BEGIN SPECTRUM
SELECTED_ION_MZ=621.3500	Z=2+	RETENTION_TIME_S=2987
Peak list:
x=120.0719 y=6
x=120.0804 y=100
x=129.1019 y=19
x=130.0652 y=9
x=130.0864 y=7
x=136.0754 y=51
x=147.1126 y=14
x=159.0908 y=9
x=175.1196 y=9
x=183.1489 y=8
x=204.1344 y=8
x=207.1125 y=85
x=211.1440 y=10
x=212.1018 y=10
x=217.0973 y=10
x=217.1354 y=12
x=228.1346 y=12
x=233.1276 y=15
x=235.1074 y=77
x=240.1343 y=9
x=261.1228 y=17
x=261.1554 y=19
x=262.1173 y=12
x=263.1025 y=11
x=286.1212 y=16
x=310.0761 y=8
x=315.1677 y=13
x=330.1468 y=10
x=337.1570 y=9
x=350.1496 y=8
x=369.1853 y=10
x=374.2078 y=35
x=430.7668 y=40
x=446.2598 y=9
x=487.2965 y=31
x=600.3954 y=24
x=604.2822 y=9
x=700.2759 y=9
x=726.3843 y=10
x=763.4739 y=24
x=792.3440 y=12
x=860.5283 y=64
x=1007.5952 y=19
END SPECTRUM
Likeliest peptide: AYFPYLLINK
Certainty: very high, 99%
Chemical formula: C63H92N12O14
Calculated mass: 1240.6856 Da
Precursor error: -0.1 ppm
Share of listed intensity explained: 71%
Backbone bonds with an ion: 5 of 9
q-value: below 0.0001
Measured neutral mass: 1240.685 Da
What each peak is: 120.0804 is F immonium, 207.1125 is a2, 235.1074 is b2, 860.5283 is y7, 136.0754 is Y immonium, 430.7668 is y7++, 374.2078 is int(PYL), 487.2965 is int(PYLL), 763.4739 is y6, 1007.5952 is y8, 261.1554 is y2, 129.1019 is y1-H2O, 261.1228 is int(PY), 233.1276 is int(PY-CO), 147.1126 is y1, 228.1346 is int(IN), 217.0973 is b2-H2O, 130.0864 is y1-NH3

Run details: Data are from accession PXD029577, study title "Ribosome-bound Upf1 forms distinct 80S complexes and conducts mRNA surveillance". Species: Saccharomyces cerevisiae. Recorded for this sample: method: Orbitrap Fusion Lumos, C-terminal FLAG tag dataset. Enzymatic digestion was performed using trypsin.